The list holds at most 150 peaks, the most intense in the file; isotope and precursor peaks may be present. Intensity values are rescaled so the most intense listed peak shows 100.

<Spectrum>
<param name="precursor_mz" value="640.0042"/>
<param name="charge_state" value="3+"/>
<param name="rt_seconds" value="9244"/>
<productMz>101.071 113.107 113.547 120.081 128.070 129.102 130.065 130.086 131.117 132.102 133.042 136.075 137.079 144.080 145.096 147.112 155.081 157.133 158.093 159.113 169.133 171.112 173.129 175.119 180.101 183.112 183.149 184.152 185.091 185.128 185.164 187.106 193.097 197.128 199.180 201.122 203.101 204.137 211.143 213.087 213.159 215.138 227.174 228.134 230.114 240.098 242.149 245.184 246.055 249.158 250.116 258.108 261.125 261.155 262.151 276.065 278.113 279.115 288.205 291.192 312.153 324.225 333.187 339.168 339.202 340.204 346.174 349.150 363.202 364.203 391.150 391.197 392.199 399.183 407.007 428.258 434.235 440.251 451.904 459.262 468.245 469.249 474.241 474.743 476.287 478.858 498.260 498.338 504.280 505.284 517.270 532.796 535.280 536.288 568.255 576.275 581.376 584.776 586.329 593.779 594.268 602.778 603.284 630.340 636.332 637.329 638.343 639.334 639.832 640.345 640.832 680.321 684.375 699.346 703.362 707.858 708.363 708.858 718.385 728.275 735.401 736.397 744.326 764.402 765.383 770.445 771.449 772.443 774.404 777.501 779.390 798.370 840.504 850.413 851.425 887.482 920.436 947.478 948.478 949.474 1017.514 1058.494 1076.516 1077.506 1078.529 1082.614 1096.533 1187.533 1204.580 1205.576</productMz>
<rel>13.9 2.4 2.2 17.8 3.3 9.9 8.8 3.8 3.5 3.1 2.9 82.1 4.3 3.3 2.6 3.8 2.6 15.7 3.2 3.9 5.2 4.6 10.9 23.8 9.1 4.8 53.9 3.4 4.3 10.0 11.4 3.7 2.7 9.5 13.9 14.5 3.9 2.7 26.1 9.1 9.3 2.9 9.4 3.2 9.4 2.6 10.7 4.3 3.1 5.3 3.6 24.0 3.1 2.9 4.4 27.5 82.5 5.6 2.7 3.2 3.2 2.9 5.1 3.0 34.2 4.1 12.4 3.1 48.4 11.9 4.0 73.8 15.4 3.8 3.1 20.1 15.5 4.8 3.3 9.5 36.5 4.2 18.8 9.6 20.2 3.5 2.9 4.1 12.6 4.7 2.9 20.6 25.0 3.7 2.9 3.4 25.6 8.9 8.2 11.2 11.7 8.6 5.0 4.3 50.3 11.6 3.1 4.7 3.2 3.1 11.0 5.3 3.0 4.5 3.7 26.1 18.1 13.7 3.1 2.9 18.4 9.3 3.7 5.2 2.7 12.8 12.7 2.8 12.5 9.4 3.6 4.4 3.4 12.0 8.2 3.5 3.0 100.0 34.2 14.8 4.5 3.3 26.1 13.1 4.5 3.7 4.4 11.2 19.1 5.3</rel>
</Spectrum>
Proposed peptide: GGYIIPIQEPDVTTTASR (confident)
Intensity explained: 66%
Cleavages seen: 14 of 17
Protein match: Sucrase-isomaltase, intestinal (SI, P14410)
Organism: Homo sapiens
Assigned peaks: 101.071 [imm. Q], 136.075 [imm. Y], 137.079 [imm. Y iso1], 158.093 [y1-NH3], 173.129 [VT-CO internal], 175.119 [y1], 183.112 [VT-H2O internal], 183.149 [IP-CO internal], 184.152 [IP-CO internal iso1], 185.091 [PD-CO internal], 199.180 [II-CO internal], 201.122 [VT internal], 203.101 [TT internal], 211.143 [IP internal], 213.087 [PD internal], 227.174 [II internal], 230.114 [QE-CO internal], 240.098 [QE-H2O internal], 242.149 [IQ internal], 250.116 [a3], 258.108 [QE internal], 262.151 [y2], 278.113 [b3], 279.115 [b3 iso1], 312.153 [PDV internal], 324.225 [IIP internal], 333.187 [y3], 339.202 [PIQ internal], 340.204 [PIQ internal iso1], 363.202 [a4], 364.203 [a4 iso1], 391.197 [b4], 392.199 [b4 iso1], 434.235 [y4], 468.245 [PIQE internal], 469.249 [PIQE internal iso1], 474.241 [y9++], 474.743 [y9++ iso1], 476.287 [a5], 504.280 [b5], 505.284 [b5 iso1], 517.270 [y5-H2O], 535.280 [y5], 536.288 [y5 iso1], 593.779 [y11-H2O++], 636.332 [y6], 637.329 [y6 iso1], 680.321 [PIQEPD internal], 699.346 [y13-NH3++], 707.858 [y13++], 708.363 [y13++ iso1], 735.401 [y7], 764.402 [y14++], 850.413 [y8], 947.478 [y9], 948.478 [y9 iso1], 949.474 [y9 iso2], 1076.516 [y10], 1204.580 [y11], 1205.576 [y11 iso1]

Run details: The sample material stems from Homo sapiens. Experimental condition: material: colorectal tissue, microdissected cells (FFPE); clinical group: normal mucosa. Proteins were subjected to digestion with trypsin. Dissociation method: HCD.